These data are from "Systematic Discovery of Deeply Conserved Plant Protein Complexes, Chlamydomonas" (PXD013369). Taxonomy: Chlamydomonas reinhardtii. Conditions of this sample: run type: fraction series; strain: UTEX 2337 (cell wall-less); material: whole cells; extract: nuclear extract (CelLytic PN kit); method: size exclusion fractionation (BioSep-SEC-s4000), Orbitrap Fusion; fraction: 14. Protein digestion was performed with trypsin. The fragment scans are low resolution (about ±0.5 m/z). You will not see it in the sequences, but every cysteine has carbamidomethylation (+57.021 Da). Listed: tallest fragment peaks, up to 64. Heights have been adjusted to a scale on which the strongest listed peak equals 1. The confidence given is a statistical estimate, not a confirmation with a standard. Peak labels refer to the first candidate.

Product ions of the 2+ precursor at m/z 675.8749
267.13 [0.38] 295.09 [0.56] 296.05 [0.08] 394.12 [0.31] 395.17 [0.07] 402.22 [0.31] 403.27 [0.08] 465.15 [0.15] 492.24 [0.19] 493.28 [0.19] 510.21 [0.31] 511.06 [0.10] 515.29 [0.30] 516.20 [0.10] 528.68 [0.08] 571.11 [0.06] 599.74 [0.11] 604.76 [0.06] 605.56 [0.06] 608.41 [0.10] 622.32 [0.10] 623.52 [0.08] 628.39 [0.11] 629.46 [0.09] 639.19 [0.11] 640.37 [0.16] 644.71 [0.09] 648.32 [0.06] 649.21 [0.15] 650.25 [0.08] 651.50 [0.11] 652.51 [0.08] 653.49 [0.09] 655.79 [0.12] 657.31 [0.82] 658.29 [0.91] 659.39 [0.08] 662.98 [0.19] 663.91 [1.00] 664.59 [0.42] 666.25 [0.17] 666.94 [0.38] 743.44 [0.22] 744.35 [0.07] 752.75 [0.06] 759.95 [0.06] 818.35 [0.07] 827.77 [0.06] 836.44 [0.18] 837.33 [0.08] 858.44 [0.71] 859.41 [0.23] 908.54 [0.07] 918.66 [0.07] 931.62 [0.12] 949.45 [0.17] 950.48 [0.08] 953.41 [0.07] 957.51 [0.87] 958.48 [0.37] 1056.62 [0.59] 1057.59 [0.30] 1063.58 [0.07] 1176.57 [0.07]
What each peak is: 402.22 = y3 +NLR, 515.29 = y4 +I, 628.39 = y5 +L, 743.44 = y6 +D, 858.44 = y7 +D, 957.51 = y8 +V, 1056.62 = y9 +V, 528.68 = y9^2, 295.09 = b2 +FF, 394.12 = b3 +V, 493.28 = b4 +V, 608.41 = b5 +D, 836.44 = b7 +DL, 949.45 = b8 +I, 1063.58 = b9 +N, 1176.57 = b10 +L, 818.35 = b7-18, 267.13 = a2, 666.94 = parent-18^2, 395.17 = b3 isotope, 403.27 = y3 isotope, 516.20 = y4 isotope, 744.35 = y6 isotope, 837.33 = b7 isotope, 859.41 = y7 isotope, 950.48 = b8 isotope, 958.48 = y8 isotope, 1057.59 = y9 isotope
Candidates, best first:
- FFVVDDLINLR (0.99)
Formula: C64H99N15O17; Calculated mass: 1349.7343 Da; Mass error: +0.7 ppm; Matched intensity: 52%; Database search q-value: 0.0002; Protein's organism: Chlamydomonas reinhardtii; Neutral mass: 1349.735 Da; Stretches of unproven order: none